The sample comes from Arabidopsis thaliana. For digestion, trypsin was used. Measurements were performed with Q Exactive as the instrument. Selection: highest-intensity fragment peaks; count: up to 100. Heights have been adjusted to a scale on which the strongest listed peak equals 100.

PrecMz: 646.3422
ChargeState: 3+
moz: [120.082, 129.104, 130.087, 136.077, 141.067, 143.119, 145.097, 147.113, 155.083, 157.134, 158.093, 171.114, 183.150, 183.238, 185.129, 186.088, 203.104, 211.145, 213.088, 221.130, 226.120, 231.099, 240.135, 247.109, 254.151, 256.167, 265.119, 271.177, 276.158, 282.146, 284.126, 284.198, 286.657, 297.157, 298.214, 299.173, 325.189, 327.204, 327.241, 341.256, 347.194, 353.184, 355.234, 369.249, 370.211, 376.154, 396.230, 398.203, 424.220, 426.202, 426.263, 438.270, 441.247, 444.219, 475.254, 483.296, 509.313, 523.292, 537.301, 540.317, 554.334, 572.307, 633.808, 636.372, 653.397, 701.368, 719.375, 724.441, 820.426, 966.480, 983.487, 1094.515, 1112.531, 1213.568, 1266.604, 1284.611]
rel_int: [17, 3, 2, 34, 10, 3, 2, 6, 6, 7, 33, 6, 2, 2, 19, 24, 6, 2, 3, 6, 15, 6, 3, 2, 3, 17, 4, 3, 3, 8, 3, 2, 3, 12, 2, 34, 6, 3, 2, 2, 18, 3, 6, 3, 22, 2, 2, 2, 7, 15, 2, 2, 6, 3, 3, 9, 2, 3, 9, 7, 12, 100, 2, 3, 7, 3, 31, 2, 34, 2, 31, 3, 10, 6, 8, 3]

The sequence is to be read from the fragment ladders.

The 3+ precursor ion, m/z 646.3422, has neutral mass 1936.005 Da.

y ladder, read from the C-terminal end, beginning with water plus a proton (19.018):
y1 147.113: +128.095 = K
y2 276.158: +129.045 = E
y3 347.194: +71.036 = A
y4 475.254: +128.060 = Q
y5 572.307: +97.053 = P
y6 719.375: +147.068 = F
y7 820.426: +101.051 = T
y8 983.487: +163.061 = Y
y9 1112.531: +129.044 = E
y10 1213.568: +101.037 = T
y11 1284.611: +71.043 = A
Subtracting the last y ion from MH+: 652.40 = an unresolved gap

With a proton (1.007) as the starting point, the b ladder from the N-terminus reads:
b2 186.088: +185.081 = a mass that would fit A + N, or G + Q
b3 299.173: +113.085 = L/I
b4 370.211: +71.038 = A
b5 483.296: +113.085 = L/I
b6 554.334: +71.038 = A
b7 653.397: +99.063 = V
b8 724.441: +71.044 = A

Partial sequence: (185.081 Da)LALAVATEYTFPQAEK. L stands for leucine or isoleucine, which have the same mass.

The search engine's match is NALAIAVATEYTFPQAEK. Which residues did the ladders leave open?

NA accounts for the 185.081 gap (calc. 185.080).
Calculated mass 1935.994 Da; observed 1936.005 Da.

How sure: 0.99
Explained peaks:
m/z 147.113: y1+ +K
m/z 276.158: y2+ +E
m/z 347.194: y3+ +A
m/z 475.254: y4+ +Q
m/z 572.307: y5+ +P
m/z 286.657: y5++
m/z 719.375: y6+ +F
m/z 820.426: y7+ +T
m/z 983.487: y8+ +Y
m/z 1112.531: y9+ +E
m/z 1213.568: y10+ +T
m/z 1284.611: y11+ +A
m/z 186.088: b2+ +NA
m/z 299.173: b3+ +L
m/z 370.211: b4+ +A
m/z 483.296: b5+ +I
m/z 554.334: b6+ +A
m/z 653.397: b7+ +V
m/z 724.441: b8+ +A
m/z 129.104: y1-H2O+
m/z 130.087: y1-NH3+
m/z 701.368: y6-H2O+
m/z 1094.515: y9-H2O+
m/z 1266.604: y11-H2O+
m/z 633.808: y11-H2O++
m/z 282.146: b3-NH3+
m/z 353.184: b4-NH3+
m/z 537.301: b6-NH3+
m/z 636.372: b7-NH3+
m/z 158.093: a2+
m/z 271.177: a3+
m/z 143.119: AV-CO internal
m/z 157.134: AL-CO internal
m/z 171.114: AV internal
m/z 185.129: AL internal
m/z 203.104: TE-CO internal
m/z 213.088: TE-H2O internal
m/z 226.120: PQ internal
m/z 231.099: TE internal
m/z 247.109: YT-H2O internal
m/z 256.167: ALA internal
m/z 265.119: YT internal
m/z 284.198: IAV internal
m/z 297.157: PQA internal
m/z 298.214: LAI internal
m/z 355.234: AIAV internal
m/z 369.249: ALAI internal
m/z 426.202: PQAE internal
m/z 120.082: imm(F)
m/z 136.077: imm(Y)